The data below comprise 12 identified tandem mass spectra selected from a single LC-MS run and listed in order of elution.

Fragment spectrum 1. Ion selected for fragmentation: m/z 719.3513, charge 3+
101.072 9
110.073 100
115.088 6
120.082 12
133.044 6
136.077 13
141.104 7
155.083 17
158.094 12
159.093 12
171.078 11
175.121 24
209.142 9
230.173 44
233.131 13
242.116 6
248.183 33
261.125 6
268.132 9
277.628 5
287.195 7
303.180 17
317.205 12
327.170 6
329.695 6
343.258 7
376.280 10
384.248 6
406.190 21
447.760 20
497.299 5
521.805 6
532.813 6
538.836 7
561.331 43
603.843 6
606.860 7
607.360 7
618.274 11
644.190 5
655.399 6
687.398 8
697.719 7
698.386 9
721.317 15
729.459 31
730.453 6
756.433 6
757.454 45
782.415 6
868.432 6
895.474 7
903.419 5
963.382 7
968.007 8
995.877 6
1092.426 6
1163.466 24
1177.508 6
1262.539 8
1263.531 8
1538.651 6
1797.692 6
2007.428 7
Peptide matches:
1. (tmt)-SPFPVHVAEAC(cam)NPN(deam)AC(cam)R [98%]
PTMs: a TMT 6/10/11-plex tag on the N-terminus, carbamidomethylation on C11, deamidation on N14 and carbamidomethylation on C16 | Intensity explained: 53%
Ions assigned: y_1 = 175.121; y_3 = 406.190; y_5 = 618.274; y_8 = 963.382; y_9 = 1092.426; y_10 = 1163.466; y_11 = 1262.539; b_1 = 317.205; b_3 = 561.331; b_5 = 757.454; b_6²⁺ = 447.760; b_7²⁺ = 497.299; b_8²⁺ = 532.813; y_1-NH3 = 158.094; a_5 = 729.459; immonium H = 110.073; immonium F = 120.082; immonium C(cam) = 133.044; intact tag = 230.173

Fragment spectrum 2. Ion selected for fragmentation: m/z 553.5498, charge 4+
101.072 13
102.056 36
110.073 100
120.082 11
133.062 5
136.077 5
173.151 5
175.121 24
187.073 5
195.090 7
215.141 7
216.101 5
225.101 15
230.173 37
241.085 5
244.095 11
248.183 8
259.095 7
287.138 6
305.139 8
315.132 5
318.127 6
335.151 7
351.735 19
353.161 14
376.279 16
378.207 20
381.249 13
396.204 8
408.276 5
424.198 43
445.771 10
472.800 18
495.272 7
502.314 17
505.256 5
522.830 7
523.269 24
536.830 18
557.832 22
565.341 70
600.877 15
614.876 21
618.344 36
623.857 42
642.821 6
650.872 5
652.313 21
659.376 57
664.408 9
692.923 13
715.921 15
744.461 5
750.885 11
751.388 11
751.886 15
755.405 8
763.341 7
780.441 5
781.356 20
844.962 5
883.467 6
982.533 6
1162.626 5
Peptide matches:
1. HSQAVEELADQLEQTK(tmt)R [99%]
PTMs: a TMT 6/10/11-plex tag on K16 | Intensity explained: 60%
Ions assigned: y_1 = 175.121; y_4²⁺ = 381.249; y_5²⁺ = 445.771; y_6²⁺ = 502.314; y_8²⁺ = 623.857; y_9²⁺ = 659.376; y_10²⁺ = 715.921; y_11²⁺ = 780.441; y_12²⁺ = 844.962; b_2 = 225.101; b_3 = 353.161; b_4 = 424.198; b_5 = 523.269; b_6 = 652.313; b_7 = 781.356; y_4-NH3 = 744.461; y_7-NH3²⁺ = 557.832; b_3-H2O = 335.151; b_5-H2O = 505.256; b_7-H2O = 763.341; a_4 = 396.204; a_5 = 495.272; int(AD) = 187.073; int(SQ) = 216.101; int(EE-H2O) = 241.085; int(DQ) = 244.095; int(EE) = 259.095; int(SQA) = 287.138; int(ADQ) = 315.132; immonium Q = 101.072; immonium E = 102.056; immonium H = 110.073; intact tag = 230.173

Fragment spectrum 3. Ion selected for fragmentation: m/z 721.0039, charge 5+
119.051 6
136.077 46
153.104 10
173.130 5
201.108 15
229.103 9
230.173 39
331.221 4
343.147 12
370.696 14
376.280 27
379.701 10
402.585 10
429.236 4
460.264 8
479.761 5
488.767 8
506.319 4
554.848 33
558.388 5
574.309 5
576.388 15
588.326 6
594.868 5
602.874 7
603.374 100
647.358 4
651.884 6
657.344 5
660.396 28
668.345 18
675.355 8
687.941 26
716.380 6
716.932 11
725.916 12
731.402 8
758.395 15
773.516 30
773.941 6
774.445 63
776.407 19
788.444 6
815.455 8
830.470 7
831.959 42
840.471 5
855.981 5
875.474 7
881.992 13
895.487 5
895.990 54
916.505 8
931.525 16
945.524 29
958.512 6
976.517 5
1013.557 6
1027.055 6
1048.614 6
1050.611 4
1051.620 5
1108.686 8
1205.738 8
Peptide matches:
1. (tmt)-TEGGTTVTVK(tmt)DDQVYPMNPPK(tmt)YDK(tmt) picked at isotope +1 [99%]
PTMs: a TMT 6/10/11-plex tag on the N-terminus, a TMT 6/10/11-plex tag on K10, a TMT 6/10/11-plex tag on K21 and a TMT 6/10/11-plex tag on K24 | Intensity explained: 72%
Ions assigned: y_1 = 376.280; y_4²⁺ = 506.319; y_5 = 1108.686; y_5²⁺ = 554.848; y_6 = 1205.738; y_6²⁺ = 603.374; y_6³⁺ = 402.585; y_7²⁺ = 660.396; y_8²⁺ = 725.916; y_10²⁺ = 855.981; b_1 = 331.221; b_2 = 460.264; b_4 = 574.309; b_5 = 675.355; b_6 = 776.407; b_7 = 875.474; b_8 = 976.517; b_10²⁺ = 716.932; b_11²⁺ = 774.445; b_12²⁺ = 831.959; b_13²⁺ = 895.990; b_14²⁺ = 945.524; b_15²⁺ = 1027.055; y_7-NH3²⁺ = 651.884; b_5-H2O = 657.344; b_6-H2O = 758.395; b_8-H2O = 958.512; a_5 = 647.358; int(PM-CO) = 201.108; int(PM) = 229.103; int(PMN) = 343.147; int(TVK(tmt)) = 558.388; int(K(tmt)DD) = 588.326; int(K(tmt)DDQ) = 716.380; int(PPK(tmt)YD) = 830.470; immonium Y = 136.077; intact tag = 230.173

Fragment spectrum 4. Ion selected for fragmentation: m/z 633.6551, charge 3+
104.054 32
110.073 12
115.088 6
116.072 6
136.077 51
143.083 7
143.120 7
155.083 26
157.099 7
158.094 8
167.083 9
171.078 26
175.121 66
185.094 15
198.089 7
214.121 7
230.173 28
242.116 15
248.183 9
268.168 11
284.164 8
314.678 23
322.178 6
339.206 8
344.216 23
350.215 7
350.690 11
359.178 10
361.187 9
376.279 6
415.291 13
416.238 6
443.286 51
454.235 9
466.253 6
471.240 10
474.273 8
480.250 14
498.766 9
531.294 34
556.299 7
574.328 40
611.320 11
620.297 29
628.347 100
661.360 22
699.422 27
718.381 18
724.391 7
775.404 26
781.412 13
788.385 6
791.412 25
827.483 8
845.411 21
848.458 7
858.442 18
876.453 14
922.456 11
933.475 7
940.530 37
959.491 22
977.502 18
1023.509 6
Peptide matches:
1. (tmt)-NVMSGGTTMYPGIADR [99%]
PTMs: a TMT 6/10/11-plex tag on the N-terminus | Intensity explained: 65%
Ions assigned: y_1 = 175.121; y_3 = 361.187; y_4 = 474.273; y_5 = 531.294; y_6 = 628.347; y_6²⁺ = 314.678; y_7 = 791.412; y_8 = 922.456; y_9 = 1023.509; b_1 = 344.216; b_2 = 443.286; b_3 = 574.328; b_4 = 661.360; b_5 = 718.381; b_6 = 775.404; b_7 = 876.453; b_8 = 977.502; y_1-NH3 = 158.094; y_6-NH3 = 611.320; b_7-H2O = 858.442; b_8-H2O = 959.491; a_2 = 415.291; a_7 = 848.458; int(PG) = 155.083; int(PGI) = 268.168; int(PGIA) = 339.206; int(PGIAD) = 454.235; immonium M = 104.054; immonium Y = 136.077; intact tag = 230.173

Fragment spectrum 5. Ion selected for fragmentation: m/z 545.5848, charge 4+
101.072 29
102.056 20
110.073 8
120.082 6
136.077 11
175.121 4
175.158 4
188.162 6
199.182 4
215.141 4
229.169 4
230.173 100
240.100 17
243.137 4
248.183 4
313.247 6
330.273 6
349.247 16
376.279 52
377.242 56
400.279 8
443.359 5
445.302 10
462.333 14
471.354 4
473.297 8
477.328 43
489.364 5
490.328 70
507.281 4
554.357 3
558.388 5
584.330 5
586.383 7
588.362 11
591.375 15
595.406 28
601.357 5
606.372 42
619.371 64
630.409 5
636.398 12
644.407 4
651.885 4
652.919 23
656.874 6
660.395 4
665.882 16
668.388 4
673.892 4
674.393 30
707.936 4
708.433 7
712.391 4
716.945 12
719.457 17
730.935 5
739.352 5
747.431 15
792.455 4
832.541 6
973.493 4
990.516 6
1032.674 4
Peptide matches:
1. (tmt)-FLEQQN(deam)K(tmt)LLETK(tmt) [99%]
PTMs: a TMT 6/10/11-plex tag on the N-terminus, deamidation on N6, a TMT 6/10/11-plex tag on K7 and a TMT 6/10/11-plex tag on K12 | Intensity explained: 82%
Ions assigned: y_1 = 376.279; y_2 = 477.328; y_3 = 606.372; y_4 = 719.457; y_5 = 832.541; y_6²⁺ = 595.406; y_7²⁺ = 652.919; y_8²⁺ = 716.945; b_1 = 377.242; b_2 = 490.328; b_3 = 619.371; b_4 = 747.431; b_6 = 990.516; b_7²⁺ = 674.393; b_8²⁺ = 730.935; y_3-H2O = 588.362; y_7-NH3²⁺ = 644.407; y_8-NH3²⁺ = 708.433; b_3-H2O = 601.357; b_6-NH3 = 973.493; b_7-NH3²⁺ = 665.882; a_1 = 349.247; a_2 = 462.333; a_3 = 591.375; int(LE-CO) = 215.141; int(LE) = 243.137; int(K(tmt)L-CO) = 443.359; int(N(deam)K(tmt)-CO) = 445.302; int(K(tmt)L) = 471.354; int(N(deam)K(tmt)) = 473.297; int(N(deam)K(tmt)L) = 586.383; immonium Q = 101.072; immonium E = 102.056; immonium F = 120.082; intact tag = 230.173

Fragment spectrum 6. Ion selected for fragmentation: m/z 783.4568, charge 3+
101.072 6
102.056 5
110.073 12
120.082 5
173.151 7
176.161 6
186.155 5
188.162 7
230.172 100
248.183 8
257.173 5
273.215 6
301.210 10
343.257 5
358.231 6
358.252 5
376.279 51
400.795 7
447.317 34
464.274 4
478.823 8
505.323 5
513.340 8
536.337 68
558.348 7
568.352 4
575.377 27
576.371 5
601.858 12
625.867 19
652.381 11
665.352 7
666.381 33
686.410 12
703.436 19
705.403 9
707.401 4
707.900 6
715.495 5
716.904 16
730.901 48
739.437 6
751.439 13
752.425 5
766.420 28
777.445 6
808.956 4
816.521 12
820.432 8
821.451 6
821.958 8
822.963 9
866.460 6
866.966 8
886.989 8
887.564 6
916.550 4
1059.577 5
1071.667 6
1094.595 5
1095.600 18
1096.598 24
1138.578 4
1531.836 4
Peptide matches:
1. (tmt)-QK(tmt)LQDMEEALQQAK(tmt) picked at isotope +1 [99%]
PTMs: a TMT 6/10/11-plex tag on the N-terminus, a TMT 6/10/11-plex tag on K2 and a TMT 6/10/11-plex tag on K14 | Intensity explained: 63%
Ions assigned: y_1 = 376.279; y_2 = 447.317; y_3 = 575.377; y_4 = 703.436; y_5 = 816.521; y_6 = 887.564; b_1 = 358.231; b_2 = 715.495; b_2²⁺ = 358.252; b_4²⁺ = 478.823; b_5 = 1071.667; b_5²⁺ = 536.337; b_6²⁺ = 601.858; b_7²⁺ = 666.381; b_8²⁺ = 730.901; b_9 = 1531.836; b_9²⁺ = 766.420; b_10²⁺ = 822.963; b_11²⁺ = 886.989; y_3-NH3 = 558.348; y_4-NH3 = 686.410; precursor-NH3³⁺ = 777.445; immonium Q = 101.072; immonium E = 102.056; intact tag = 230.172

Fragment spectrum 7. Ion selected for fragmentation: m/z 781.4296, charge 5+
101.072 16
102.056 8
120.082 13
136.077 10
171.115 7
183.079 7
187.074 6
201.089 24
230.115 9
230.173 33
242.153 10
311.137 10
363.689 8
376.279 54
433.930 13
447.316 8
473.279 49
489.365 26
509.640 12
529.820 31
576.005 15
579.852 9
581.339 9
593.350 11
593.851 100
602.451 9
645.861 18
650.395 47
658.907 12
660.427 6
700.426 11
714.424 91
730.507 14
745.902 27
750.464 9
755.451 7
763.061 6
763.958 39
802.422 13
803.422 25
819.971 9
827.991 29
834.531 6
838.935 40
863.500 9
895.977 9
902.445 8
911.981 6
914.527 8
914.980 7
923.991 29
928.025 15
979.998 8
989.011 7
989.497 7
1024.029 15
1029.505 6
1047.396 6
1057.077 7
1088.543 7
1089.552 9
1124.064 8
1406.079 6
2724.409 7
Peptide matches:
1. (tmt)-EK(tmt)NDLQLQVQAEAEGLADAEERC(cam)DQLIK(tmt) picked at isotope +2 [99%]
PTMs: a TMT 6/10/11-plex tag on the N-terminus, a TMT 6/10/11-plex tag on K2, carbamidomethylation on C23 and a TMT 6/10/11-plex tag on K28 | Intensity explained: 76%
Ions assigned: y_1 = 376.279; y_2 = 489.365; y_3 = 602.451; y_4 = 730.507; y_7²⁺ = 581.339; y_8²⁺ = 645.861; y_10²⁺ = 745.902; y_11²⁺ = 803.422; y_12²⁺ = 838.935; y_14²⁺ = 923.991; y_16²⁺ = 1024.029; y_17²⁺ = 1088.543; y_18²⁺ = 1124.064; b_4²⁺ = 473.279; b_5²⁺ = 529.820; b_6²⁺ = 593.851; b_7²⁺ = 650.395; b_8²⁺ = 714.424; b_9²⁺ = 763.958; b_10²⁺ = 827.991; b_11²⁺ = 863.500; b_12²⁺ = 928.025; y_14-H2O²⁺ = 914.980; y_15-NH3²⁺ = 979.998; b_9-NH3²⁺ = 755.451; int(GL) = 171.115; int(AE-H2O) = 183.079; int(EG) = 187.074; int(AE) = 201.089; int(LQ) = 242.153; int(K(tmt)NDL) = 700.426; immonium Q = 101.072; immonium E = 102.056; intact tag = 230.173

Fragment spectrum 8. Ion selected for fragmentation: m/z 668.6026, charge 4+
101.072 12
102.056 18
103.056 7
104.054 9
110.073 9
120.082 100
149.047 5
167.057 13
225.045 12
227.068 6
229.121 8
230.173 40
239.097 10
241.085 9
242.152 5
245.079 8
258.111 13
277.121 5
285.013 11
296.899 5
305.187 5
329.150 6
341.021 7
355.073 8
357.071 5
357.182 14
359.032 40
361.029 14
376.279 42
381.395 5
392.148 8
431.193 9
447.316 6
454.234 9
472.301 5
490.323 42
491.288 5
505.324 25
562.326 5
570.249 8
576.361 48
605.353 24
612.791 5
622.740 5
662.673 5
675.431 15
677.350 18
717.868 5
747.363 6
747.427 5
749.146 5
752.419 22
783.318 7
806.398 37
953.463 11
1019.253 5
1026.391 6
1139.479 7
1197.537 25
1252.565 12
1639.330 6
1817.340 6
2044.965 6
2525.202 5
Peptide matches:
1. IDQLEC(cam)DHQLIQEALIFDNK(tmt) [90%]
PTMs: carbamidomethylation on C6 and a TMT 6/10/11-plex tag on K20 | Intensity explained: 42%
Ions assigned: y_1 = 376.279; y_2 = 490.323; y_3 = 605.353; y_4 = 752.419; b_2 = 229.121; b_3 = 357.182; b_9 = 1139.479; b_9²⁺ = 570.249; b_10 = 1252.565; b_12²⁺ = 747.363; int(QEA) = 329.150; immonium Q = 101.072; immonium E = 102.056; immonium H = 110.073; immonium F = 120.082; intact tag = 230.173

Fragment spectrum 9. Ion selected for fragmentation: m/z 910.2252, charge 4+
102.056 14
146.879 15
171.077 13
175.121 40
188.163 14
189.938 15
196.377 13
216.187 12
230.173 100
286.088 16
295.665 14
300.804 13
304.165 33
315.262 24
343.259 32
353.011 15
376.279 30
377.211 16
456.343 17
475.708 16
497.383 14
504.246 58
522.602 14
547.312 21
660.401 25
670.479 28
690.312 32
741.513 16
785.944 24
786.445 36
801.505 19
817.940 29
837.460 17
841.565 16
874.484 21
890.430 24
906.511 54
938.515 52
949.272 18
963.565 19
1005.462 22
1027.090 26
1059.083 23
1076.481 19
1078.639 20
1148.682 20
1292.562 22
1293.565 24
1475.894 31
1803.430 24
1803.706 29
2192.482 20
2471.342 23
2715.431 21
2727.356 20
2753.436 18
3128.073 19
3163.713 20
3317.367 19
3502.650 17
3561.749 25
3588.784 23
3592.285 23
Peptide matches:
1. (tmt)-M(ox)VALMQEK(tmt)NDLQLQVQSEADSLADAEER picked at isotope +2 [98%]
PTMs: a TMT 6/10/11-plex tag on the N-terminus, oxidation on M1 and a TMT 6/10/11-plex tag on K8 | Intensity explained: 38%
Ions assigned: y_1 = 175.121; y_2 = 304.165; y_4 = 504.246; y_6 = 690.312; y_8 = 890.430; y_9 = 1005.462; y_10 = 1076.481; y_12 = 1292.562; b_1 = 377.211; b_3 = 547.312; b_4 = 660.401; b_10²⁺ = 817.940; b_11²⁺ = 874.484; b_12²⁺ = 938.515; b_14²⁺ = 1059.083; immonium E = 102.056; intact tag = 230.173; y_12+i = 1293.565

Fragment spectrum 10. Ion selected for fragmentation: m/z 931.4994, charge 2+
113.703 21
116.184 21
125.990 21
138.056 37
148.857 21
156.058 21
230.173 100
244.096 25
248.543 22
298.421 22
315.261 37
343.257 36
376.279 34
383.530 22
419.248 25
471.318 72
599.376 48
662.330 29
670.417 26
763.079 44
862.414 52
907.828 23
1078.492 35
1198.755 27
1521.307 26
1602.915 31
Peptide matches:
1. (tmt)-LQQALTDAENEIMR picked at isotope +1 [99%]
PTMs: a TMT 6/10/11-plex tag on the N-terminus | Intensity explained: 55%
Ions assigned: y_3 = 419.248; y_5 = 662.330; y_7 = 862.414; y_9 = 1078.492; b_1 = 343.257; b_2 = 471.318; b_3 = 599.376; b_4 = 670.417; a_1 = 315.261; int(EN) = 244.096; intact tag = 230.173

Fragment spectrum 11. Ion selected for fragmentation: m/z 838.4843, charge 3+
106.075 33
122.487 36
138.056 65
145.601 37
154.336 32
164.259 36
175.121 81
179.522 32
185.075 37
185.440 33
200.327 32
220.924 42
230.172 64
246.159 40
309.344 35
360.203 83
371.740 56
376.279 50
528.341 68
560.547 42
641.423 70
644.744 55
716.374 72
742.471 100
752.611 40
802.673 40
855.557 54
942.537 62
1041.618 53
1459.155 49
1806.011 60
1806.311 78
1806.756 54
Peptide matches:
1. (tmt)-GQILTLTTDNANVLLQIDNAR picked at isotope +1 [85%]
PTMs: a TMT 6/10/11-plex tag on the N-terminus | Intensity explained: 43%
Ions assigned: y_1 = 175.121; y_2 = 246.159; y_3 = 360.203; y_6 = 716.374; y_8 = 942.537; y_9 = 1041.618; b_3 = 528.341; b_4 = 641.423; b_5 = 742.471; b_6 = 855.557; intact tag = 230.172

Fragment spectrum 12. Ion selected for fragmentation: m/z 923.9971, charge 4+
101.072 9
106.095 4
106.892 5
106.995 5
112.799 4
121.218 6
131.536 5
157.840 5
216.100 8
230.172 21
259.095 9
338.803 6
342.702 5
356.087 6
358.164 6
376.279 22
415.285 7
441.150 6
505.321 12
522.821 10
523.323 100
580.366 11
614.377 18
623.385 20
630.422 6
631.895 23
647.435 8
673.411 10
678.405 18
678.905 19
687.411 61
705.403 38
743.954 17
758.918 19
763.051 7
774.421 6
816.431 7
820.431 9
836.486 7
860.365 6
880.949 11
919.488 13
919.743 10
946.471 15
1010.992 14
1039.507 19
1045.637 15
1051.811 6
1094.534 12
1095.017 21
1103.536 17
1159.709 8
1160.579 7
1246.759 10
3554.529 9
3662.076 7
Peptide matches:
1. (tmt)-K(tmt)LETDISQIQGEMEDIVQEARN(deam)AEEK(tmt) picked at isotope +1 [90%]
PTMs: a TMT 6/10/11-plex tag on the N-terminus, a TMT 6/10/11-plex tag on K1, deamidation on N22 and a TMT 6/10/11-plex tag on K26 | Intensity explained: 75%
Ions assigned: y_1 = 376.279; y_2 = 505.321; y_4 = 705.403; y_5 = 820.431; y_11²⁺ = 758.918; y_12²⁺ = 816.431; y_13²⁺ = 880.949; y_14²⁺ = 946.471; y_15²⁺ = 1010.992; y_16²⁺ = 1039.507; y_17²⁺ = 1103.536; b_3²⁺ = 415.285; b_5 = 1045.637; b_5²⁺ = 523.323; b_7²⁺ = 623.385; b_8²⁺ = 687.411; b_9²⁺ = 743.954; b_11²⁺ = 836.486; y_17-H2O²⁺ = 1094.534; y_17-NH3²⁺ = 1095.017; b_7-H2O²⁺ = 614.377; b_8-H2O²⁺ = 678.405; precursor-NH3⁴⁺ = 919.488; int(SQ) = 216.100; int(EE) = 259.095; int(EDI) = 358.164; immonium Q = 101.072; intact tag = 230.172; b_8-H2O²⁺+i = 678.905; precursor-NH3⁴⁺+i = 919.743

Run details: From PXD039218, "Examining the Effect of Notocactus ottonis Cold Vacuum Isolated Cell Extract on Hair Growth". Skin proteins extracted, FASP trypsin digestion, TMT 10-plex labelling, basic pH reversed-phase stage-tip fractionation into 12 fractions, LC-MS/MS on Q Exactive. Sample conditions: organism: Mus musculus; material: skin; treatment: vehicle (propylene glycol, ethanol, water); time: 1 week; fraction: 4. Protein cleavage by trypsin. Peptides were fragmented with HCD and the spectra were recorded on Q Exactive.